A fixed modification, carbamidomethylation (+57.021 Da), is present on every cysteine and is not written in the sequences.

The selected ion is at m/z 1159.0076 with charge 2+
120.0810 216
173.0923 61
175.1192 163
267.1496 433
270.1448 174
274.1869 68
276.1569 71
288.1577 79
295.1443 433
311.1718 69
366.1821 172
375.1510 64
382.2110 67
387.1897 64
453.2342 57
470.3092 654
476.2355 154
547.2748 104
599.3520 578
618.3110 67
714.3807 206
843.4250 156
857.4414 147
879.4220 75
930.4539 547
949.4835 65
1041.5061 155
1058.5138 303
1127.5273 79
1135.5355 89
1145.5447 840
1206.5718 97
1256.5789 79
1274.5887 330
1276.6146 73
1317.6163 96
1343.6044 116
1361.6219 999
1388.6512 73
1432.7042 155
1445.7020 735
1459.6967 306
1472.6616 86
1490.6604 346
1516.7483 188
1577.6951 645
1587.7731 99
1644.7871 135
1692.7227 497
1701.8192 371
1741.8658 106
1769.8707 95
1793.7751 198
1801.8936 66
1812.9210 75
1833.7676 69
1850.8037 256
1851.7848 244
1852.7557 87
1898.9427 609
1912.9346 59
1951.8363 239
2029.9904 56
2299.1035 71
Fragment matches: 175.1192: y1, 274.1869: y2, 470.3092: y4, 599.3520: y5, 714.3807: y6, 843.4250: y7, 930.4539: y8, 1058.5138: y9, 1145.5447: y10, 1274.5887: y11, 1361.6219: y12, 1490.6604: y13, 1577.6951: y14, 1692.7227: y15, 1793.7751: y16, 1850.8037: y17, 1951.8363: y18, 295.1443: b2, 366.1821: b3, 1127.5273: y10-H2O, 1256.5789: y11-H2O, 1343.6044: y12-H2O, 1472.6616: y13-H2O, 1833.7676: y17-NH3, 267.1496: a2, 173.0923: int(AT), 375.1510: int(TGTD), 120.0810: imm F
Peptide call: FFATGTDSESESQSEDEPVVR 99%
Modifications: none
Chemical formula: C97H145N25O41
Calculated monoisotopic mass: 2316.0030 Da
Matched intensity: 63%
Bond coverage: 18 of 20
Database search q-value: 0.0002
From protein: Eukaryotic translation initiation factor 3 subunit C (LOC113503061, A0A7E5WK01)
Species: Trichoplusia ni

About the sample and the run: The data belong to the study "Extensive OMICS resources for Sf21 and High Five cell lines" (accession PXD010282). Species in the dataset: Spodoptera frugiperda and Trichoplusia ni. Sample details: strain: High Five; material: cells; extract: tryptic peptides, high pH reversed-phase prefractionated; method: MaxQuant Andromeda peak list, HCD FTMS. Proteins were cut into peptides with trypsin. Processing: isotope clusters collapsed and converted to charge 1; other peaks left as measured.